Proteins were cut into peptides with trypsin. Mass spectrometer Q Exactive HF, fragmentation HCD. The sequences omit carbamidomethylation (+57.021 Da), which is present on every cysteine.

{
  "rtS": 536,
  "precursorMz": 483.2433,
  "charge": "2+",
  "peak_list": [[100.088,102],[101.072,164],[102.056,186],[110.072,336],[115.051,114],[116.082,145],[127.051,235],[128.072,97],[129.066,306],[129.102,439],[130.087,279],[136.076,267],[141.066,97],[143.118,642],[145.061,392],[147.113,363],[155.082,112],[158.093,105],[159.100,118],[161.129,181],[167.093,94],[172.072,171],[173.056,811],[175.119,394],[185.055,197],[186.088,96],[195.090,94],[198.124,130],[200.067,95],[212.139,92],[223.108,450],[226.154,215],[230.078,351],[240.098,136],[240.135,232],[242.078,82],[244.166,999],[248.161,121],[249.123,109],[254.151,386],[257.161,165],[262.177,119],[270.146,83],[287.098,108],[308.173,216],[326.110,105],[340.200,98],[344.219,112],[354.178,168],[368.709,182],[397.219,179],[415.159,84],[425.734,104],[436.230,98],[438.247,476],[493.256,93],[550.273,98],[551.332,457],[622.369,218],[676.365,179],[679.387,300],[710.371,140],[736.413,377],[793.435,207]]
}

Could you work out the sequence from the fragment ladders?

The precursor at m/z 483.2433 with charge 2+ has a neutral mass of 964.472 Da.

y ions, from the C-terminus, starting at water plus a proton (19.018):
y1 147.113: +128.095 = K
y2 244.166: +97.053 = P
y4 438.247: +194.081 = a gap, perhaps G + H
y5 551.332: +113.085 = L/I
y6 622.369: +71.037 = A
y7 679.387: +57.018 = G
y8 736.413: +57.026 = G
y9 793.435: +57.022 = G
Gap between the last y ion and the whole peptide (MH+): 172.04 = a gap, perhaps D + G

From a start of one proton (1.007), the b ions read from the N-terminal end:
b2 173.056: +172.049 = a gap, perhaps D + G
b3 230.078: +57.022 = G
b4 287.098: +57.020 = G
b 415.159: +128.061 = a gap, perhaps Q, or A + G

Reading, N- to C-terminus: (172.049 Da)GGGAL(194.081 Da)PK (unresolved stretches are given as masses). Leu and Ile weigh the same, so both are written L.

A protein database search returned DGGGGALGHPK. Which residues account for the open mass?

DG weighs 172.048, for the gap of 172.049.
GH weighs 194.080, for the gap of 194.081.
Whole peptide: calculated 964.473 Da, measured 964.472.

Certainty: 99%
What each peak is: [(101.072, "int(GA-CO)"), (110.072, "immonium H"), (115.051, "int(GG)"), (129.066, "int(GA)"), (129.102, "y1-H2O"), (130.087, "y1-NH3"), (145.061, "a2"), (147.113, "y1"), (167.093, "int(GH-CO)"), (172.072, "int(GGG)"), (173.056, "b2"), (186.088, "int(GGA)"), (195.090, "int(GH)"), (226.154, "y2-H2O"), (230.078, "b3"), (244.166, "y2"), (287.098, "b4"), (308.173, "int(LGH)"), (326.110, "b5-H2O"), (340.200, "y7²⁺"), (368.709, "y8²⁺"), (397.219, "y9²⁺"), (415.159, "b6"), (425.734, "y10²⁺"), (438.247, "y4"), (551.332, "y5"), (622.369, "y6"), (679.387, "y7"), (736.413, "y8"), (793.435, "y9")]